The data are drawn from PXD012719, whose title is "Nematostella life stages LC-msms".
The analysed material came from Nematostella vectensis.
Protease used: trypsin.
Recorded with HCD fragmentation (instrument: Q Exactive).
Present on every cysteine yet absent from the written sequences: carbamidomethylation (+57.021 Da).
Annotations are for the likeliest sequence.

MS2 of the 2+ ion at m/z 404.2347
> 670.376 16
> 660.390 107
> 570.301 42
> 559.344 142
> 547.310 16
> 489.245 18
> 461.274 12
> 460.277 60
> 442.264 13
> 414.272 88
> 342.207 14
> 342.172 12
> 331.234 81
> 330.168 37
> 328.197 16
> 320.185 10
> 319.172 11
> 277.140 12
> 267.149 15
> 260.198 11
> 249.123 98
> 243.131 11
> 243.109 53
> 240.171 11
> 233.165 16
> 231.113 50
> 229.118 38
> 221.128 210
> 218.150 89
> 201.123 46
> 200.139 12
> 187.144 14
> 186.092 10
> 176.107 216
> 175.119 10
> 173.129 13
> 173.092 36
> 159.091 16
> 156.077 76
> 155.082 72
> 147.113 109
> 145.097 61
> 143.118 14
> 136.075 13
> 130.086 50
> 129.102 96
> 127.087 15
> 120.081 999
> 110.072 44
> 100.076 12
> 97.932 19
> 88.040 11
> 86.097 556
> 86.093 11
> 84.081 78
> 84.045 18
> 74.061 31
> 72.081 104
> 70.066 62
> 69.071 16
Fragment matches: 147.113 [y1 +K], 218.150 [y2 +A], 331.234 [y3 +L], 460.277 [y4 +E], 559.344 [y5 +V], 660.390 [y6 +T], 249.123 [b2 +FT], 129.102 [y1-H2O], 130.086 [y1-NH3], 200.139 [y2-H2O], 201.123 [y2-NH3], 442.264 [y4-H2O], 231.113 [b2-H2O], 221.128 [a2], 229.118 [internal VE], 72.081 [V immonium], 74.061 [T immonium], 84.045 [E-H2O immonium], 84.081 [K-NH3 immonium], 86.097 [L/I immonium], 120.081 [F immonium]
Putative peptide: FTVELAK
Certainty: very high, 99%
Competing matches: none in contention
Molecular formula: C38H62N8O11
Intensity explained: 72%
Backbone bonds with an ion: 6 of 6
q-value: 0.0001
From protein: Glutamate dehydrogenase (NEMVEDRAFT_v1g243194, A7S6F3)
Order not shown by the fragments: none